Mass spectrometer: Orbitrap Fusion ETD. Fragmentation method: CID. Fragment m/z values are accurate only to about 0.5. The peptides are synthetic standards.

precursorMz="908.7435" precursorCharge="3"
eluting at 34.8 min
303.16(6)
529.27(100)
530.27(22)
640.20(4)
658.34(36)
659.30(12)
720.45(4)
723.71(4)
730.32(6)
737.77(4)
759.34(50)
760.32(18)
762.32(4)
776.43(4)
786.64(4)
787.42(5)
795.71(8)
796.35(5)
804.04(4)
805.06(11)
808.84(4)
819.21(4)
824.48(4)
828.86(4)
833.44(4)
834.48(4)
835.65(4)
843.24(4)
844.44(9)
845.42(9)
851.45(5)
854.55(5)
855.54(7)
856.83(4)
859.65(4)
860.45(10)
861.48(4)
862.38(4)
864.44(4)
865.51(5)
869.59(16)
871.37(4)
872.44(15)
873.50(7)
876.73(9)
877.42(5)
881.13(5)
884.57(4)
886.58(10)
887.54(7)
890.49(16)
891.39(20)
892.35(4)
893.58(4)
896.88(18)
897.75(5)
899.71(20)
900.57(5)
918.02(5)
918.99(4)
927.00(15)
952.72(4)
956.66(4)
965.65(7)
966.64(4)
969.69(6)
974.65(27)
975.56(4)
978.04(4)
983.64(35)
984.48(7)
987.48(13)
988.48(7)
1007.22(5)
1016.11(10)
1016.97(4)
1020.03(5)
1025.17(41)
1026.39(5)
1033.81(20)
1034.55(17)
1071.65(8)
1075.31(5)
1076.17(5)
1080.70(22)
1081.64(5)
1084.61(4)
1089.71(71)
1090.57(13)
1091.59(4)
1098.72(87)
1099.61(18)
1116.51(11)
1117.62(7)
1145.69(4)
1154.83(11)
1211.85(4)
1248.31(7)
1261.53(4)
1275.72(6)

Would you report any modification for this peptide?
Negative.

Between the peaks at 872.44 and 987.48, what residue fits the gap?
That is a gap of 115.04, so it matches aspartate (D) (residue mass 115.03).

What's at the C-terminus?
The residue is arginine (R).

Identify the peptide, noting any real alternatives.
ETSVGTYESHSTSELEDLTEPEQR
Assignment confidence: very strong

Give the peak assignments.
| m/z | ion |
|---|---|
| 303.16 | y2 |
| 529.27 | y4 |
| 530.27 | y4 isotope |
| 658.34 | y5 |
| 659.30 | y5 isotope |
| 759.34 | y6 |
| 760.32 | y6 isotope |
| 805.06 | b15 2+ |
| 869.59 | b16 2+ |
| 872.44 | y7 |
| 873.50 | y7 isotope |
| 927.00 | b17 2+ |
| 974.65 | b18-H2O 2+ |
| 983.64 | b18 2+ |
| 987.48 | y8 |
| 988.48 | y8 isotope |
| 1025.17 | b19-H2O 2+ |
| 1033.81 | b19 2+ |
| 1089.71 | b20-H2O 2+ |
| 1098.72 | b20 2+ |
| 1116.51 | y9 |
| 1117.62 | y9 isotope |
| 1154.83 | y20 2+ |
| 1261.53 | b12-H2O |